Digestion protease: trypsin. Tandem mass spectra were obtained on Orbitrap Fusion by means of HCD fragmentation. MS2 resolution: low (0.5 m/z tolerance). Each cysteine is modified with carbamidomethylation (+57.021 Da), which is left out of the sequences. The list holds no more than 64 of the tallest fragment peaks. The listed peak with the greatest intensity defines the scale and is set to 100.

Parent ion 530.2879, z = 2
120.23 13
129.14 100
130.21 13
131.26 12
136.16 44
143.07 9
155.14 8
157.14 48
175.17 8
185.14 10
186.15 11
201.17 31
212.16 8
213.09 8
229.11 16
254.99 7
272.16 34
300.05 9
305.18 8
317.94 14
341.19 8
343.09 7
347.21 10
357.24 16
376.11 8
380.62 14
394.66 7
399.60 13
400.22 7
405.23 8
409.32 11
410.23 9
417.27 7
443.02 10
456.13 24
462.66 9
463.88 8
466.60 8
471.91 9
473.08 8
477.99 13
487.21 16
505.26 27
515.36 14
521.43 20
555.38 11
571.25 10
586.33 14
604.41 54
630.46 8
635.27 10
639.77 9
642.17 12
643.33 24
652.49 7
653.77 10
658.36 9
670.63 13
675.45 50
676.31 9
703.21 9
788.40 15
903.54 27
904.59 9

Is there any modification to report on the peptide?
No reportable modification.

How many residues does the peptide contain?
A total of 11 residues.

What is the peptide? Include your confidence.
GVDLAVEAGTK (prob. 99%)

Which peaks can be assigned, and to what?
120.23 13 ?
129.14 100 a2
130.21 13 ?
131.26 12 ?
136.16 44 ?
143.07 9 ?
155.14 8 ?
157.14 48 b2
175.17 8 ?
185.14 10 ?
186.15 11 ?
201.17 31 ?
212.16 8 ?
213.09 8 ?
229.11 16 ?
254.99 7 ?
272.16 34 b3
300.05 9 ?
305.18 8 y3
317.94 14 ?
341.19 8 ?
343.09 7 ?
347.21 10 ?
357.24 16 a4
376.11 8 y4
380.62 14 ?
394.66 7 y8^2
399.60 13 ?
400.22 7 ?
405.23 8 ?
409.32 11 ?
410.23 9 ?
417.27 7 ?
443.02 10 ?
456.13 24 b5
462.66 9 ?
463.88 8 ?
466.60 8 ?
471.91 9 ?
473.08 8 ?
477.99 13 ?
487.21 16 ?
505.26 27 y5
515.36 14 ?
521.43 20 parent-18^2
555.38 11 b6
571.25 10 ?
586.33 14 y6-18
604.41 54 y6
630.46 8 ?
635.27 10 ?
639.77 9 ?
642.17 12 ?
643.33 24 ?
652.49 7 ?
653.77 10 ?
658.36 9 y7-17
670.63 13 ?
675.45 50 y7
676.31 9 y7+i
703.21 9 ?
788.40 15 y8
903.54 27 y9
904.59 9 y9+i

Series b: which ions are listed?
b2, b3, b5 and b6.

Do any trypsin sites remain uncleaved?
No, none.

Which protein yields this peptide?
Cystathionine beta-lyase (metC, A0A2N9AKC2), residues 201 to 211 (shared; other genes: 1).

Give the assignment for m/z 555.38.
The peak at m/z 555.38 is the ion b6, which here means the first 6 residues (GVDLAV), charge 1+.